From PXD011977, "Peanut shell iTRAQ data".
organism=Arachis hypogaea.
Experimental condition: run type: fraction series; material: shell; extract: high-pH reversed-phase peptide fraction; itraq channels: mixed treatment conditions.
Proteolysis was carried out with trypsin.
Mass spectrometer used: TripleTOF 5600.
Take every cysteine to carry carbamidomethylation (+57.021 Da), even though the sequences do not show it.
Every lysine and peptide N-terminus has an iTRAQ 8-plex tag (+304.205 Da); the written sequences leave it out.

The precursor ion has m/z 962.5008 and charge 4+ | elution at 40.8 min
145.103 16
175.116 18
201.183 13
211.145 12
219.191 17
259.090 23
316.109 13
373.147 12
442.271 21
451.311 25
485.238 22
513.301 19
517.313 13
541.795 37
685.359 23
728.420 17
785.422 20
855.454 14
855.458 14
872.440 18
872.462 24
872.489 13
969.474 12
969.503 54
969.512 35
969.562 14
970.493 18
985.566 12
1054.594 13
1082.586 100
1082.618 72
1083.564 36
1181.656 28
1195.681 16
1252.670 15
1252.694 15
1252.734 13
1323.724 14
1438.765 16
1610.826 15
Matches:
#1 HAGDLGNIVANADGVAEATIVDN[Deamidated]QIPLSGPNSVVGR isolated at M+1 - 50%
#2 HAGDLGNIVAN[Deamidated]ADGVAEATIVDN[Deamidated]QIPLSGPNSVVGR - 15%
#3 HAGDLGNIVAN[Deamidated]ADGVAEATIVDNQIPLSGPNSVVGR isolated at M+1 - 5%
Peak labels (first sequence):
175.12,y1 +R
517.31,y5
785.42,y8 +GPN
872.46,y9 +S
1195.68,y12 +IPL
1323.72,y13 +Q
1438.77,y14 +N[Deamidated]
969.51,y19^2+
442.27,b1 +H
513.30,b2 +A
685.36,b4 +GD
855.46,b6 +LG
969.50,b7 +N
1082.59,b8 +I
541.80,b8^2+
1181.66,b9 +V
1252.69,b10 +A
1054.59,a8
211.15,int. IP